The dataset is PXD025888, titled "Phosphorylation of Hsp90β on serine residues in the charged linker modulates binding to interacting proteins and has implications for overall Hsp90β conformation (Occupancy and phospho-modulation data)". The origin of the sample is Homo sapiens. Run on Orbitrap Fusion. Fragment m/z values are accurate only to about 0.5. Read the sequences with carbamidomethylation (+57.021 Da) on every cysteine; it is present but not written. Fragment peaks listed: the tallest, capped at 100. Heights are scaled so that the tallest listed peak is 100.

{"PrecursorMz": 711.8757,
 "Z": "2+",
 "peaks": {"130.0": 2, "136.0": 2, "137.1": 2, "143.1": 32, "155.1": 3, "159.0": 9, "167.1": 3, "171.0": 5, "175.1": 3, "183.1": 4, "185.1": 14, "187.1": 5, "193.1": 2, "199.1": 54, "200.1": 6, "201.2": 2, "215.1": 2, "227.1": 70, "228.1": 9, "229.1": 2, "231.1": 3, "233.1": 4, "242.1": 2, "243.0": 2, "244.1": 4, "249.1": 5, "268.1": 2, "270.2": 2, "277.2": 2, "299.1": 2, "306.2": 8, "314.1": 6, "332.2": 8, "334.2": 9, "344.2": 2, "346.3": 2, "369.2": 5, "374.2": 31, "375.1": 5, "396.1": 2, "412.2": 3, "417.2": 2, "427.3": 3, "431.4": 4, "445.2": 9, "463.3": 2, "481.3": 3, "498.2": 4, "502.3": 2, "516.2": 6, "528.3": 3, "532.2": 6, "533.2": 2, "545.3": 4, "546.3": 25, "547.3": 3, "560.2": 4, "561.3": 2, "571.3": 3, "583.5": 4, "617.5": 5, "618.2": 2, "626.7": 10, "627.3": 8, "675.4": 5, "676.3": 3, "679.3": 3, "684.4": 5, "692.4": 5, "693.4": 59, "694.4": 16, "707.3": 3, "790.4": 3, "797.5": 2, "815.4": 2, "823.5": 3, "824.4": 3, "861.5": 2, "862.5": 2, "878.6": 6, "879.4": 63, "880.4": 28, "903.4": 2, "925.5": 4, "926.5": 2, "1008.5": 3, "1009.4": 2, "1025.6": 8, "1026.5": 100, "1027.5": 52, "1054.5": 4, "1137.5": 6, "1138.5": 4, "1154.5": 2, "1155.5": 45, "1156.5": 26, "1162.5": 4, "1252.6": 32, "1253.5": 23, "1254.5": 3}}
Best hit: GIPEFWFTIFR(+10.01)
Certainty: 99%
Mods: a heavy SILAC label on R11 | Precursor mass error: -0.2 ppm | Explained intensity: 61% | Backbone bonds with an ion: 9 of 10 | Protein's organism: Homo sapiens | Neutral mass: 1421.737 Da
Annotation: 185.1 = y1, 332.2 = y2, 445.2 = y3, 546.3 = y4, 693.4 = y5, 879.4 = y6, 1026.5 = y7, 1155.5 = y8, 1252.6 = y9, 626.7 = y9(2+), 171.0 = b2, 268.1 = b3, 167.1 = y1-H2O, 314.1 = y2-H2O, 427.3 = y3-H2O, 528.3 = y4-H2O, 675.4 = y5-H2O, 861.5 = y6-H2O, 1008.5 = y7-H2O, 1137.5 = y8-H2O, 143.1 = a2, 369.2 = a4, 516.2 = a5, 159.0 = imm. W, 547.3 = y4 M+1, 694.4 = y5 M+1, 880.4 = y6 M+1, 1027.5 = y7 M+1, 1156.5 = y8 M+1, 1253.5 = y9 M+1